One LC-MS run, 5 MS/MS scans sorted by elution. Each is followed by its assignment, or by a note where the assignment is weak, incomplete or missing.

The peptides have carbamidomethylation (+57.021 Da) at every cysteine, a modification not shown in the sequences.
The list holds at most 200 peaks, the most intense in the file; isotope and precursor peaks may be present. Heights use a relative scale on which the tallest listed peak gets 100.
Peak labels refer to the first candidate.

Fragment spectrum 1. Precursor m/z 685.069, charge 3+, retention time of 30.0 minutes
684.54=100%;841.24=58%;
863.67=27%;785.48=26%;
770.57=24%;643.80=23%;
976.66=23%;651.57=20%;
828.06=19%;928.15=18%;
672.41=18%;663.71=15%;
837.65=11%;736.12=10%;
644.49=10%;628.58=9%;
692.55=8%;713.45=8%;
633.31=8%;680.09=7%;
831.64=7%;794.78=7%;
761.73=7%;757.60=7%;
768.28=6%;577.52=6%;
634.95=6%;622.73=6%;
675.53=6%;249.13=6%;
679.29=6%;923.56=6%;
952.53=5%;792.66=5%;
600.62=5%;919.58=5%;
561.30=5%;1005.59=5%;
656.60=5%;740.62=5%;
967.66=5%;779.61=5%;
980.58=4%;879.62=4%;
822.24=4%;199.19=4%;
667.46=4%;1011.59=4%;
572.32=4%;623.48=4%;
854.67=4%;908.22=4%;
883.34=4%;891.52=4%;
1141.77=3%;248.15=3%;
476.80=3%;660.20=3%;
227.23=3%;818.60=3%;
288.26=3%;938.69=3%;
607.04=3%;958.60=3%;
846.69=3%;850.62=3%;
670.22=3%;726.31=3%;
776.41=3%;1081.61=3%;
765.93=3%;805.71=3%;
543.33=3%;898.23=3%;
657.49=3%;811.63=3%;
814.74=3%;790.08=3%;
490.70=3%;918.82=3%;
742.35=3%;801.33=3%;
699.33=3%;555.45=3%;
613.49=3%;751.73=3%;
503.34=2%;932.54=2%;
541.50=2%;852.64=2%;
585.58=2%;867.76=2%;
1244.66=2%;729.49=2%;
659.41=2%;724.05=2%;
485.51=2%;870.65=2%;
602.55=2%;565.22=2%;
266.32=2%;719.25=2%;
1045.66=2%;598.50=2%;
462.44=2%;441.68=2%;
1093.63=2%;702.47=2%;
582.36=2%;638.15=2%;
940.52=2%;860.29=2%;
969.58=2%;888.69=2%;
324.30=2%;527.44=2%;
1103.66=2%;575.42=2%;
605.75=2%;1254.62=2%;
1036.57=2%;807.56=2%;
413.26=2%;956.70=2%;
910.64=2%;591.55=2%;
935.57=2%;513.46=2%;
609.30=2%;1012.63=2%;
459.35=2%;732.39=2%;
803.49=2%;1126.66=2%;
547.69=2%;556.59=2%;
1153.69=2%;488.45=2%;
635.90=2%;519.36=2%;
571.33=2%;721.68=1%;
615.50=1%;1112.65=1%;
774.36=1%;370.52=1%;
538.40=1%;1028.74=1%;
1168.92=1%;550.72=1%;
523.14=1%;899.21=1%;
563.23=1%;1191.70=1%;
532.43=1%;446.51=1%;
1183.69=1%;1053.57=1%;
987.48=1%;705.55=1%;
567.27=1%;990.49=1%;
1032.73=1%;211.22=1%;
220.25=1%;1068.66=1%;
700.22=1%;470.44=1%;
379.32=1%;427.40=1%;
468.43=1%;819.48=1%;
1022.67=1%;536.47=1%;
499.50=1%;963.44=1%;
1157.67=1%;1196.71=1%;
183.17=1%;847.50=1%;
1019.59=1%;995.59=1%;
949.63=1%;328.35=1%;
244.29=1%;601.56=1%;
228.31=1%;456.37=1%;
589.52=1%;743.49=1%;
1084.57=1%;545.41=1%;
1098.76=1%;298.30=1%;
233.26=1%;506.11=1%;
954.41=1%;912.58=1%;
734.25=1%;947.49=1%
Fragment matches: no ion series assigned
Leading candidate: no confident match

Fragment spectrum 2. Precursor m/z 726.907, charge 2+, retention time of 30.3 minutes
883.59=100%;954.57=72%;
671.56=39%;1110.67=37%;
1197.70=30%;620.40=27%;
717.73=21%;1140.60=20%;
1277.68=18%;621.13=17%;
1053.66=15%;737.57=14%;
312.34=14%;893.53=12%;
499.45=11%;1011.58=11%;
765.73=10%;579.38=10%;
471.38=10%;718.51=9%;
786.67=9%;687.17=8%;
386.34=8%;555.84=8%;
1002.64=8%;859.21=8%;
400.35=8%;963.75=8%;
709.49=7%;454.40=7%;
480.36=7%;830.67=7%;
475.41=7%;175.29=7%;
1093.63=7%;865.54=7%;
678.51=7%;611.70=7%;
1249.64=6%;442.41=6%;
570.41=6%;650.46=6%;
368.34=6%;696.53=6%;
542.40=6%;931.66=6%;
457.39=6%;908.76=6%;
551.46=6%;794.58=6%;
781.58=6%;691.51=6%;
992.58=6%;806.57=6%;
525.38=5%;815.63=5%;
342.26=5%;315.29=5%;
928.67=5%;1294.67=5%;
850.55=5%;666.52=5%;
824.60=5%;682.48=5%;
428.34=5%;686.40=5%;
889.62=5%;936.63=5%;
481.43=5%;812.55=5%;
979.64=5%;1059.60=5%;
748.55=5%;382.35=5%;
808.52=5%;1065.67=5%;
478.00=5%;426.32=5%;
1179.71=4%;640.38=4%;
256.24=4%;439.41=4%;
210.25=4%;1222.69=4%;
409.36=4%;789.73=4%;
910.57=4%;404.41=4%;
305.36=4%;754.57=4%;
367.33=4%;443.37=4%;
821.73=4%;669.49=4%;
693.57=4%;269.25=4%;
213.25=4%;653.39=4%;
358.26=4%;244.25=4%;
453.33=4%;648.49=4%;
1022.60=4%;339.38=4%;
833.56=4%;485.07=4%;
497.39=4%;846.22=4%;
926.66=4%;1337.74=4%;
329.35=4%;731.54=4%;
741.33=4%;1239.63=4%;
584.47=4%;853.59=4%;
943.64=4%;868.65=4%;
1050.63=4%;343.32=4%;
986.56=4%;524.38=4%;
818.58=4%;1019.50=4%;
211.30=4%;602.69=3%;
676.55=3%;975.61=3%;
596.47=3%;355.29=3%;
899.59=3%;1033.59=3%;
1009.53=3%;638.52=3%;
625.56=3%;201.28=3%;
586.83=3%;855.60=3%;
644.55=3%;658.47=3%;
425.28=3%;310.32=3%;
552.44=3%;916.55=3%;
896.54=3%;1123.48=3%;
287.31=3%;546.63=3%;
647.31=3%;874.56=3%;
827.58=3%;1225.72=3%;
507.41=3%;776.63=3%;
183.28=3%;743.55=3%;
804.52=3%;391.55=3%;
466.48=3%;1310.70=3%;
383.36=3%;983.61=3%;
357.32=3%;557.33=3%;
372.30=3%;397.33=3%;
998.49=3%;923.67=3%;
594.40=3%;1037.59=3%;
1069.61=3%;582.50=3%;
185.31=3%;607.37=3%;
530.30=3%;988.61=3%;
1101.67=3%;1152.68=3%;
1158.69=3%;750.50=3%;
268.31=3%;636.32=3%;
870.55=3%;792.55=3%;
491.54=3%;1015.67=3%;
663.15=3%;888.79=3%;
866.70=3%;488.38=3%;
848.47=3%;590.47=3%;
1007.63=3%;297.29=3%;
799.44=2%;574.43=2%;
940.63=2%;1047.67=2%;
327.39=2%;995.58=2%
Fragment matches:
b3: 256.24
a4: 315.29
a5: 372.30
y4-H2O: 386.34
b5: 400.35
y4: 404.41
a6: 471.38
y5: 475.41
b6: 499.45
a7: 542.40
y12²⁺: 555.84
b7: 570.41
y6: 574.43
y7: 671.56
p-H2O²⁺: 717.73
y8: 786.67
y9-H2O: 865.54
y9-H2O M+1: 866.70
y9: 883.59
y10-H2O: 936.63
y10: 954.57
y11: 1053.66
y12: 1110.67
y13-H2O: 1179.71
y13: 1197.70
Leading candidate: AALSGVAPDPVAVSAK
Certainty: very strong, 99%
Other possibilities: n/a
Bond coverage: 10 of 15 | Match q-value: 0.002 | Residues the ladder does not order: A1-L3, V13-K16

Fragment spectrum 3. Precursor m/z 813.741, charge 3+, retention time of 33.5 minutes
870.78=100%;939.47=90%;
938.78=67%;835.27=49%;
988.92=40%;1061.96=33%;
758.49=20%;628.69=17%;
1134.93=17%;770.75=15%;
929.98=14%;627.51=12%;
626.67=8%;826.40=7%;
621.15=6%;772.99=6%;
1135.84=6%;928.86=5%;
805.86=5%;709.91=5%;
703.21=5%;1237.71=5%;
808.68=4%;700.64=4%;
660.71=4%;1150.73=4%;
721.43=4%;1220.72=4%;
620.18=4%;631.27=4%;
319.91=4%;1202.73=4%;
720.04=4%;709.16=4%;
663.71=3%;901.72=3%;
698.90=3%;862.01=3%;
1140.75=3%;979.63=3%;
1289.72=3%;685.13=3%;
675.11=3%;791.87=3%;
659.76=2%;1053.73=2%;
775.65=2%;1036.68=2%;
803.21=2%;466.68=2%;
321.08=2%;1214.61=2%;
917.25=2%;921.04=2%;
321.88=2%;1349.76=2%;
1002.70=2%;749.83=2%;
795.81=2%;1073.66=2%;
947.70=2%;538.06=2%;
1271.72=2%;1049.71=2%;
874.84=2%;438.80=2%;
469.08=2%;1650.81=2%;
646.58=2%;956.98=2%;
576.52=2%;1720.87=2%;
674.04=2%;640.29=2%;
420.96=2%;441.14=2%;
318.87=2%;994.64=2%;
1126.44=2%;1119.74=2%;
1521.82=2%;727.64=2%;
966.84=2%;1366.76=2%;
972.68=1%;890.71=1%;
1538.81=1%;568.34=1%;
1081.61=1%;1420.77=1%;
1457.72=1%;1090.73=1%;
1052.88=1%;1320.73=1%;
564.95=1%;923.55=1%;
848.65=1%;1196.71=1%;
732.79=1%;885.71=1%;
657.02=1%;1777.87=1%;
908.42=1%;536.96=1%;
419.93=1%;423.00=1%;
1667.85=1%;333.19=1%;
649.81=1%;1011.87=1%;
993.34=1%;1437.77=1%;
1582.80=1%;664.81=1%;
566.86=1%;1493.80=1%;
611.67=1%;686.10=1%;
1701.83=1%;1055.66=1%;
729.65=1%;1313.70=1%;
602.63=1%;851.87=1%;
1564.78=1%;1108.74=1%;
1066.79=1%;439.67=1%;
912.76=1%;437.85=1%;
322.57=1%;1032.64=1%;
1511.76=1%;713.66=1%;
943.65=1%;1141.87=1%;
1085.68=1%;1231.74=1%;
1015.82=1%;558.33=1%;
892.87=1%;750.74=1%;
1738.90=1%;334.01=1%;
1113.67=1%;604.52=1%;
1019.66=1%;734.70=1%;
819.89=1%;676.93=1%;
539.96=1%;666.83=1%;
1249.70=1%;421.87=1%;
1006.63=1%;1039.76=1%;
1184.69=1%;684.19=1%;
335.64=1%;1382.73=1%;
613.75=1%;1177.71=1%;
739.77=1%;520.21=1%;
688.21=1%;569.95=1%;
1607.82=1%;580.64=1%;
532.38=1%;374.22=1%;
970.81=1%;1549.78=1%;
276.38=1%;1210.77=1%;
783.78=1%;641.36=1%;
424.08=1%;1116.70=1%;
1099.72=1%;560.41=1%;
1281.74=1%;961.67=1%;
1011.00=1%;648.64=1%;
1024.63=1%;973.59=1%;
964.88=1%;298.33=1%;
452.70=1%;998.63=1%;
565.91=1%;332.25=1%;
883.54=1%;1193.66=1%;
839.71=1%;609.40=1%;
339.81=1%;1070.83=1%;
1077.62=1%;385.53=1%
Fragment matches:
b14²⁺: 775.65
y16²⁺: 938.78
y8: 1053.73
y18²⁺: 1061.96
y19²⁺: 1134.93
y9: 1150.73
b11: 1202.73
y10: 1237.71
b12: 1289.72
Leading candidate: GLFFVHAETAESPYVESRPFR
Certainty: strong, 95%
Other possibilities: n/a
Bond coverage: 7 of 20 | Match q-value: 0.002 | Residues the ladder does not order: G1-L2, F4-V5, H6-E11, V15-R21

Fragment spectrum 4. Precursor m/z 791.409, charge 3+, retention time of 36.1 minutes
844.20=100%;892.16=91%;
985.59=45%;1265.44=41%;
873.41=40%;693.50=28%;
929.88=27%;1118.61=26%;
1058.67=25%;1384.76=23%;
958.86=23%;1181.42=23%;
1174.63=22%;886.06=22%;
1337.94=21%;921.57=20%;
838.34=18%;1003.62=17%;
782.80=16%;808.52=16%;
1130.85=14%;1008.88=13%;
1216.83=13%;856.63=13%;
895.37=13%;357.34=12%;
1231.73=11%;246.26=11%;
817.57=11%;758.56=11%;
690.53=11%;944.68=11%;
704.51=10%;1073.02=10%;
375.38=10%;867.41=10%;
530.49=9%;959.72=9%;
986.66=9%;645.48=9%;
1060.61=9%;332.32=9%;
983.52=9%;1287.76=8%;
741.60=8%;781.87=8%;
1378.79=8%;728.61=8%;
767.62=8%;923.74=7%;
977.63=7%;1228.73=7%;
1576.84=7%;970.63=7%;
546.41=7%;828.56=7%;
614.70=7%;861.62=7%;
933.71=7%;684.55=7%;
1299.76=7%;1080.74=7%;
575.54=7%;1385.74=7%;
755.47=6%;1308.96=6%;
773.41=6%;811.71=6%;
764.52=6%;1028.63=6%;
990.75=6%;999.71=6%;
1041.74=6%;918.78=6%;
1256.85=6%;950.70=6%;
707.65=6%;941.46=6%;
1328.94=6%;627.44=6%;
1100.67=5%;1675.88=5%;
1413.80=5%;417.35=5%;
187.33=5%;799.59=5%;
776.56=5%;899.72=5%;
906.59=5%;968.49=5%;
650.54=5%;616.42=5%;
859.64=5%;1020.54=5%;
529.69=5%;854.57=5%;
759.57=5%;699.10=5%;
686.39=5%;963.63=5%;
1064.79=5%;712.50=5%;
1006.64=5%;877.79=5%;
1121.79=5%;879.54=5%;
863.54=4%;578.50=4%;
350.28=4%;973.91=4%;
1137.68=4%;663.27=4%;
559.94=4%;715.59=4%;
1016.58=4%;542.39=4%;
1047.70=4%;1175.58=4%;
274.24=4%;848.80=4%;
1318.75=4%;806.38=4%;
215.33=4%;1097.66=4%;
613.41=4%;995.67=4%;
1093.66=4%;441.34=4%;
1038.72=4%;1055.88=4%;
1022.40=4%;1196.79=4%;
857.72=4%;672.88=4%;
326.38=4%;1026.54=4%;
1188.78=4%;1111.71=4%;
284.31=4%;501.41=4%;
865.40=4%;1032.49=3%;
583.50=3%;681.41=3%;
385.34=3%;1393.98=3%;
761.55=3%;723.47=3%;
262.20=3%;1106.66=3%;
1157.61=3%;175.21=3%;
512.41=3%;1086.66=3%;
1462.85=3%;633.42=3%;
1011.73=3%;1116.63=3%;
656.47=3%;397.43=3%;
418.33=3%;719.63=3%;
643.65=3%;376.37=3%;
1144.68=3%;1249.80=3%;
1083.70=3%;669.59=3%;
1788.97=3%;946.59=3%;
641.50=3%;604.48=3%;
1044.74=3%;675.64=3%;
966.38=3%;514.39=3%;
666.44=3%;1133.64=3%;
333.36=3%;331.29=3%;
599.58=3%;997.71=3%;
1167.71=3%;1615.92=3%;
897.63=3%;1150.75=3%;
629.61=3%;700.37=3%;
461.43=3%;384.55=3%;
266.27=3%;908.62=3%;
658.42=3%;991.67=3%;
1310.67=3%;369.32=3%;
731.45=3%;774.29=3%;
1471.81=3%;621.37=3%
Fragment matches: no ion series assigned
Leading candidate: unidentified

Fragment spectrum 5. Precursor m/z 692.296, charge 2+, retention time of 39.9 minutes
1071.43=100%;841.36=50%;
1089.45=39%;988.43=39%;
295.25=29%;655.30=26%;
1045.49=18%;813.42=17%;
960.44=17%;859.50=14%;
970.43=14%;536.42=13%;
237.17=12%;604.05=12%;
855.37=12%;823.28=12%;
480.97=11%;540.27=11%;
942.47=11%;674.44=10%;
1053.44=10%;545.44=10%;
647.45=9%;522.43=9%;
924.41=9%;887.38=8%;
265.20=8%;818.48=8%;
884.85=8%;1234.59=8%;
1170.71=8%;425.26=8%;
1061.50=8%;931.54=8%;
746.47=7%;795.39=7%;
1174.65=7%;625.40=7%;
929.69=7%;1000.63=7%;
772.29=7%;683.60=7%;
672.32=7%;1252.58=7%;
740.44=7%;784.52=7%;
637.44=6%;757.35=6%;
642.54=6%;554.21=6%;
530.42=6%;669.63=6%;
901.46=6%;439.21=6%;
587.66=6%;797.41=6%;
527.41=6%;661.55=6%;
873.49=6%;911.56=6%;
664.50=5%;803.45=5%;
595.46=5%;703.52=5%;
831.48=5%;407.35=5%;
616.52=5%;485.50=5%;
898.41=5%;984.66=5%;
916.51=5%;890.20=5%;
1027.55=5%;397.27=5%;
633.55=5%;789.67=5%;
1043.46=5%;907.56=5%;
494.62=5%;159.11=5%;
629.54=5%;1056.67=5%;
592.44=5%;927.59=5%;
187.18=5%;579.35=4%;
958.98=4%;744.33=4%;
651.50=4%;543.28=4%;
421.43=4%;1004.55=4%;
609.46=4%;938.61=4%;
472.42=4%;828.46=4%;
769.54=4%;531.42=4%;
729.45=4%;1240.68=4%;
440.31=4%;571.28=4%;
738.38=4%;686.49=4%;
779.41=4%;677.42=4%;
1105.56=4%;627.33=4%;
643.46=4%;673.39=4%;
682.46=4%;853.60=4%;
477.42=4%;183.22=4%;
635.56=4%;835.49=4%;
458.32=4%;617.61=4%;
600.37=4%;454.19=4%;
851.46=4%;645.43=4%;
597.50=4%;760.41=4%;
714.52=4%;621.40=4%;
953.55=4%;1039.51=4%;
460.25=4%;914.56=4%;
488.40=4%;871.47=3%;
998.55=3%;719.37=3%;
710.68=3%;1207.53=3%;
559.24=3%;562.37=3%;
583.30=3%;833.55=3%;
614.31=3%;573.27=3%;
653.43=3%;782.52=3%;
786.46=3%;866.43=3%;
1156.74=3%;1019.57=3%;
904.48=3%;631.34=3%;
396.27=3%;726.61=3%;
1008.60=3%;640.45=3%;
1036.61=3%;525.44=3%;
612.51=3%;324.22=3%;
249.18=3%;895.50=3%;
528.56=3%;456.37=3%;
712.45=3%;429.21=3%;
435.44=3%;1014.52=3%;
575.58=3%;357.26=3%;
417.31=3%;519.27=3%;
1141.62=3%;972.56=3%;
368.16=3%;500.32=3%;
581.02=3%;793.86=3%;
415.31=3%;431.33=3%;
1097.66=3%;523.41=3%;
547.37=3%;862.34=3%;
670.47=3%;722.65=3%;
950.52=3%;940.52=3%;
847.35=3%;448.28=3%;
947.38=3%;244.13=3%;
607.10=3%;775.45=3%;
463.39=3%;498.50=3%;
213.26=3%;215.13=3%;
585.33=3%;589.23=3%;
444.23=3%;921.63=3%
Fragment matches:
imm W: 159.11
y2: 295.25
y3: 396.27
a4: 397.27
b4: 425.26
b5: 540.27
y4: 543.28
b9²⁺: 545.44
b6: 655.30
y5: 729.45
a7: 813.42
b7-H2O: 823.28
b7: 841.36
a8: 960.44
b8-H2O: 970.43
b8: 988.43
b9-H2O: 1071.43
b9: 1089.45
b10-H2O: 1234.59
b10: 1252.58
Leading candidate: TDAHDDWFTYL
Certainty: strong, 85%
Other possibilities: n/a
Bond coverage: 7 of 10 | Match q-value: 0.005 | Residues the ladder does not order: T1-H4

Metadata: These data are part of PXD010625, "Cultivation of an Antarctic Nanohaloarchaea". The sample: run type: fraction series; organism: Candidatus Nanohaloarchaeum antarcticus with Halorubrum lacusprofundi (enrichment co-culture); material: cells (whole cell protein extract); extract: SDS-PAGE gel slice, in-gel trypsin digest; fraction: gel slice 52-95 kDa. Cleaved with trypsin. The experiment used Orbitrap Fusion Lumos as its mass spectrometer. Fragment tolerance: 0.5 m/z.